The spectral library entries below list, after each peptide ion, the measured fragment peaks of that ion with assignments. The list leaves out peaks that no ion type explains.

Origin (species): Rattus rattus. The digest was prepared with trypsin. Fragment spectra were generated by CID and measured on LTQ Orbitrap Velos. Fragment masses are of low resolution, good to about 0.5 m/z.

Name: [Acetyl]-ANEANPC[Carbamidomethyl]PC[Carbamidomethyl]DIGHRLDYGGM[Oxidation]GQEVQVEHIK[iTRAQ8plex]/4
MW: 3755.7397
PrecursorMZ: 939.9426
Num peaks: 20
340.23 4 b3-NH3
357.21 16 b3
428.21 11 b4
451.37 17 y1
564.44 9 y2
579.07 3 y7²⁺
701.54 12 y3
812.60 4 y4-H2O
825.47 11 y19³⁺
830.57 9 y4
831.61 4 y4 iso1
863.27 16 y20³⁺
987.04 22 y23³⁺
1040.62 14 y6-NH3
1041.61 3 y6-NH3 iso1
1057.70 5 y6
1058.77 3 y6 iso1
1072.91 100 y25³⁺
1144.13 5 b20²⁺
1156.86 3 y7
How sure: 99%